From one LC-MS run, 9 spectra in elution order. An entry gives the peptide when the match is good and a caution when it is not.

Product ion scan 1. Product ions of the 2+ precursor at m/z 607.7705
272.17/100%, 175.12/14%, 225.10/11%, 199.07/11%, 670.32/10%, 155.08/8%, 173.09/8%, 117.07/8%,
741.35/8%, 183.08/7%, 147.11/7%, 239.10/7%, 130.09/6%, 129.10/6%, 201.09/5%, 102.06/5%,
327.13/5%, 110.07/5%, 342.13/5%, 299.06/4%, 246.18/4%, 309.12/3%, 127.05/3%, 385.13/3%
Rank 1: EAGSEAGPEDPR
Assignment confidence: 90%
Bonds covered: 5 of 11
Cleavage: one end was not made by the enzyme
Interpreted peaks:
ion	m/z
y2	272.17
y1	175.12
y6	670.32
int. GP	155.08
a2	173.09
y7	741.35
b2-H2O	183.08
b2	201.09
a1	102.06
b4-H2O	327.13
int. PED	342.13

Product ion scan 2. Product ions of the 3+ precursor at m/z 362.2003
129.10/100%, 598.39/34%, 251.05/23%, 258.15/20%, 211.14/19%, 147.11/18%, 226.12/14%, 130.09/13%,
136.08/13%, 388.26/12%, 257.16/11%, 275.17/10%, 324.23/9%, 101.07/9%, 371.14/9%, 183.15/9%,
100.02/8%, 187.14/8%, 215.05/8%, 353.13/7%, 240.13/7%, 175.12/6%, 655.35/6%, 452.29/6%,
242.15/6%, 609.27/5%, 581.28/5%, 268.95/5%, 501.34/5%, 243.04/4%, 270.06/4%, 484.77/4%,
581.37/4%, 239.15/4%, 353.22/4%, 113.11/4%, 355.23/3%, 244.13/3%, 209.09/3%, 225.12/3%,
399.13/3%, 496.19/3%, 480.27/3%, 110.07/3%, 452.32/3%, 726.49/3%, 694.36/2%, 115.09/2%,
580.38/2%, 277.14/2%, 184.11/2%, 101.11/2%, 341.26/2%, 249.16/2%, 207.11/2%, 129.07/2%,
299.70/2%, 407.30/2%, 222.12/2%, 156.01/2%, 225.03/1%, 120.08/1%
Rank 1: no peptide assigned

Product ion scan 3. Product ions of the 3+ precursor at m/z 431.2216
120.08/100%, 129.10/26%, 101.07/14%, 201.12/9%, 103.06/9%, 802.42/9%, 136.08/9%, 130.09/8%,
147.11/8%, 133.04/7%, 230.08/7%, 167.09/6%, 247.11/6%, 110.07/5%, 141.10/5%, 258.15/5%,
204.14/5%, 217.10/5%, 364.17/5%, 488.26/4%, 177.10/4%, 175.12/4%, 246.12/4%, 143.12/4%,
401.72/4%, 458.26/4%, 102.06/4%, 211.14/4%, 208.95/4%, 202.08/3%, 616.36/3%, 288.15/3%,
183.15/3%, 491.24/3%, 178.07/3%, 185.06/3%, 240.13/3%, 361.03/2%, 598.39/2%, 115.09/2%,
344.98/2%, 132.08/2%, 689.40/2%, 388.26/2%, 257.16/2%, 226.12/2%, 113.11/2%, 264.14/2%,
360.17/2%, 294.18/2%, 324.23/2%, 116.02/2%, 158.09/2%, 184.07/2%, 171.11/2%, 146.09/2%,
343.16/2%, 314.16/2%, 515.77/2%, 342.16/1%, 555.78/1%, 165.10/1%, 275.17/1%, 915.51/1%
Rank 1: FNDLGEKH(cam)FK
Assignment confidence: 75%
Interpreted peaks:
ion	m/z
Imm-F	120.08
y1-H2O	129.10
y6	802.42
y1-NH3	130.09
y1	147.11
int. ND	230.08
Imm-H	110.07
int. EK	258.15
y3	488.26
int. LG-CO	143.12
y6++	401.72
y7++	458.26
Imm-E	102.06
int. ND-CO	202.08
y4	616.36
int. EK-H2O	240.13
y2	294.18
int. LG	171.11
int. NDL	343.16
int. H(cam)F-CO	314.16
y8++	515.77
int. H(cam)F	342.16
y7	915.51

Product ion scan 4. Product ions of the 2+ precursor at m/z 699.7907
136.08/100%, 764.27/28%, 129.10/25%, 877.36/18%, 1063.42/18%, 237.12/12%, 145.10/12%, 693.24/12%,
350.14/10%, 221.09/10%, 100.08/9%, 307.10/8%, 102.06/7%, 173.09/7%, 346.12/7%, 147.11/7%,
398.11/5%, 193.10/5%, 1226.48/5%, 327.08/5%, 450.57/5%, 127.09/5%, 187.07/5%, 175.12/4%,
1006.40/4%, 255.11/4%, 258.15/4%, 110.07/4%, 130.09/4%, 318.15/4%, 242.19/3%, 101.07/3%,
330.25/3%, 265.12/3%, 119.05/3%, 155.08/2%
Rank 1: ATYGELAD(-h2o)C(cam)C(cam)EK
Assignment confidence: 70%
Close rivals: ATYGELADC(cam)C(cam)E(-h2o)K 20%
Positional isomers that this scan does not fully resolve.
Interpreted peaks (first sequence):
ion	m/z
Imm-Y	136.08
y6	764.27
y1-H2O	129.10
y7	877.36
y9	1063.42
int. TY-CO	237.12
a2	145.10
y5	693.24
int. YGE	350.14
int. YG	221.09
Imm-E	102.06
b2	173.09
y1	147.11
int. YG-CO	193.10
y10	1226.48
int. GE	187.07
y8	1006.40
y2-H2O	258.15
y1-NH3	130.09
b3-H2O	318.15
int. TY	265.12
b2-H2O	155.08

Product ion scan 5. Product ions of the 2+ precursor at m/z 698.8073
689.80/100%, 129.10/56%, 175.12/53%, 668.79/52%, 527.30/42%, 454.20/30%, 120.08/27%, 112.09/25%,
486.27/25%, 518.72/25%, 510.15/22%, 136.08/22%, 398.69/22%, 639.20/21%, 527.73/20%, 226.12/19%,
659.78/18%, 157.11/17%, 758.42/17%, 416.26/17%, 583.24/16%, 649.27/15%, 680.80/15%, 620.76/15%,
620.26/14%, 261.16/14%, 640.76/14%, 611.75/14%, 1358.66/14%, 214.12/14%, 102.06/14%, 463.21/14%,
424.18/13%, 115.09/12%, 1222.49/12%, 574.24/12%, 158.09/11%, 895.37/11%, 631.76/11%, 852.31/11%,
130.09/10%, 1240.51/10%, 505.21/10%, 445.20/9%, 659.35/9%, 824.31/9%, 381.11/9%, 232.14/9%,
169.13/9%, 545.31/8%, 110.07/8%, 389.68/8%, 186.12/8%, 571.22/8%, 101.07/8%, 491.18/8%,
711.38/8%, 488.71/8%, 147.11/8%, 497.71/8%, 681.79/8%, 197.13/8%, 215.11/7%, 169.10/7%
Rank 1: VNEEEVGGEALGR, carrying a calcium ion in place of two protons (+37.947 Da) at an undetermined site
Assignment confidence: 90%
Interpreted peaks:
ion	m/z
precursor-H2O++	689.80
y1	175.12
y5-H2O	527.30
Imm-R-NH3	112.09
b4	510.15
b5	639.20
y1-H2O	157.11
y8	758.42
y4	416.26
y11-H2O++	583.24
y12++	649.27
y12-NH3++	640.76
b2	214.12
Imm-E	102.06
b12	1222.49
y1-NH3	158.09
b8	852.31
y7	659.35
a8	824.31
b3	381.11
y2	232.14
y5	545.31
a2	186.12
y2-NH3	215.11

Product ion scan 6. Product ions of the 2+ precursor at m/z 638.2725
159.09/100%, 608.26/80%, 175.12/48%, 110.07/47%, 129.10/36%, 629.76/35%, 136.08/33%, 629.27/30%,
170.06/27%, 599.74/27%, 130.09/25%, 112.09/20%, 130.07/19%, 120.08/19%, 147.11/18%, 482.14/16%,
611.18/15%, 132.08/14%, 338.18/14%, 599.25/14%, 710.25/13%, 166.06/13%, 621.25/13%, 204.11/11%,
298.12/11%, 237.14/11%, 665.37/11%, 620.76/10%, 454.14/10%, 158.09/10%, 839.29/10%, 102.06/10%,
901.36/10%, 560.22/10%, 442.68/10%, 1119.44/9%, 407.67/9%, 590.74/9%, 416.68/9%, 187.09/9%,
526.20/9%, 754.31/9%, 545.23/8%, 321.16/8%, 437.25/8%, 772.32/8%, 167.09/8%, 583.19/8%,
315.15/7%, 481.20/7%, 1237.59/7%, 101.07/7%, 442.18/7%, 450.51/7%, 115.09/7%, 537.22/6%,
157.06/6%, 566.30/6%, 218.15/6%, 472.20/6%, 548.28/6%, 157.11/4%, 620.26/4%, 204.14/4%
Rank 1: WQEEVEVYR plus a calcium ion in place of two protons (+37.947 Da), site not determined
Assignment confidence: 90%
Interpreted peaks:
ion	m/z
Imm-W	159.09
y1	175.12
precursor-NH3++	629.76
Imm-Y	136.08
precursor-H2O++	629.27
Imm-R-NH3	112.09
b3	482.14
b4	611.18
y2	338.18
b5	710.25
b2-NH3	298.12
y5	665.37
a3	454.14
y1-NH3	158.09
b6	839.29
Imm-E	102.06
y8++	545.23
y2-NH3	321.16
y3	437.25
a4	583.19
b2	315.15
y7++	481.20
Imm-Q	101.07
y4	566.30
y7-H2O++	472.20
y4-H2O	548.28
y1-H2O	157.11

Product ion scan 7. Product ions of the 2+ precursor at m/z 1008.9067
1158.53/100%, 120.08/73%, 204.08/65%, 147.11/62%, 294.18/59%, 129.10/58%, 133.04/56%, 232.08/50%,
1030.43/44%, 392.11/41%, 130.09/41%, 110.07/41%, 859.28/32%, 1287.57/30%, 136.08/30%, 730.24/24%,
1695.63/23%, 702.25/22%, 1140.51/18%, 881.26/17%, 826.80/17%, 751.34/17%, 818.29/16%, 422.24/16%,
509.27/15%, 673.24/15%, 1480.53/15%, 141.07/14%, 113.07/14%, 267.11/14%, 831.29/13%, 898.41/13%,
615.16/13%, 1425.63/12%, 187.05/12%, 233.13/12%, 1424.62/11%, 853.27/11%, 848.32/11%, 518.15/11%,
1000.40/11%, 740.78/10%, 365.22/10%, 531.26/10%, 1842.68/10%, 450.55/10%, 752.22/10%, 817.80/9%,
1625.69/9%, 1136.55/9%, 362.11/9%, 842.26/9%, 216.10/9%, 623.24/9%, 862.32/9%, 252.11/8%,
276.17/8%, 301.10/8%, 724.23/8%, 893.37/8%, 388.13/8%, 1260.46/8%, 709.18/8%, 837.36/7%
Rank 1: unassigned

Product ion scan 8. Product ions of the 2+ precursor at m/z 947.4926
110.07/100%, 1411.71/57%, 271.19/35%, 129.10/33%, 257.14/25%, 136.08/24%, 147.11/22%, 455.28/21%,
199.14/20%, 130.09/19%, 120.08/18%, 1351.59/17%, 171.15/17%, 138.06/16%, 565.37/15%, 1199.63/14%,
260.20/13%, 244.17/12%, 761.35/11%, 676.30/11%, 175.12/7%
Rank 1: VVFHPDYQEVDIGLIK and a sodium ion in place of a proton (+21.982 Da), position not fixed by the fragments
Assignment confidence: 40%
Interpreted peaks:
ion	m/z
Imm-H	110.07
y12	1411.71
y1-H2O	129.10
Imm-Y	136.08
y1	147.11
b2	199.14
y1-NH3	130.09
Imm-F	120.08
b11	1351.59
a2	171.15
y10	1199.63
y2	260.20
b13++	761.35
b11++	676.30

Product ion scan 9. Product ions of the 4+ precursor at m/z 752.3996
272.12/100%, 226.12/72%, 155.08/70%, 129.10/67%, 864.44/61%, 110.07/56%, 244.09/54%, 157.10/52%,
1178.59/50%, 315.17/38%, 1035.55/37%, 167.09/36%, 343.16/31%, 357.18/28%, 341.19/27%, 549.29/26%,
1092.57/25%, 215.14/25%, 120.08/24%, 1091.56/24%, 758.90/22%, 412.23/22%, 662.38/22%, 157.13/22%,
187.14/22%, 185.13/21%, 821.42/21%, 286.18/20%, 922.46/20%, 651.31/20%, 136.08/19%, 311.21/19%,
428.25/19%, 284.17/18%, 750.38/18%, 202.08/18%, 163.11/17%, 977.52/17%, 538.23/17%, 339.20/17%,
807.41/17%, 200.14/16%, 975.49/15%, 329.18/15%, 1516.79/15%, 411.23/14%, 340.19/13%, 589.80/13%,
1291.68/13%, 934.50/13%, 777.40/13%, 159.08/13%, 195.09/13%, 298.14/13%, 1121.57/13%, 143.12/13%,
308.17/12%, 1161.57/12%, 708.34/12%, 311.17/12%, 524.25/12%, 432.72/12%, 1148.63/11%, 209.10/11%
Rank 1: VGDALTLAVGHLDDLPGALSNLSDLHAH(cam)K
Assignment confidence: 65%
Close rivals: VGDALTLAVGHLDDLPGALSNLSDLH(cam)AHK 5%
Positional isomers that this scan does not fully resolve.
Interpreted peaks (first sequence):
ion	m/z
b3	272.12
int. PGA	226.12
int. PG	155.08
a2	129.10
y7	864.44
Imm-H	110.07
int. GDA	244.09
b2	157.10
y10	1178.59
a4	315.17
int. GH-CO	167.09
b4	343.16
int. GDAL	357.18
y2	341.19
y4	549.29
y9 isotope	1092.57
int. LT	215.14
y9	1091.56
y14++	758.90
y3	412.23
y5	662.38
int. AL-CO	157.13
int. LT-CO	187.14
int. AL	185.13
int. ALT	286.18
int. LSNL	428.25
y14-NH3++	750.38
int. SN	202.08
y8	977.52
int. LPGA	339.20
int. GALS	329.18
y14	1516.79
y10++	589.80
y11	1291.68
y6	777.40
int. GH	195.09
int. GHL	308.17
y10-NH3	1161.57
y7++	432.72
int. HA	209.10

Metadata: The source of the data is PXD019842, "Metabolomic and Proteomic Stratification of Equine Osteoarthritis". In terms of species, the sample is from Equus caballus. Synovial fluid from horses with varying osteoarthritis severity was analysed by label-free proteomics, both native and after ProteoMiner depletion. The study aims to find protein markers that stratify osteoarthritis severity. Experimental condition: material: synovial fluid; extract: native (no depletion). The protein sample was treated with trypsin for digestion. Instrument used: Q Exactive.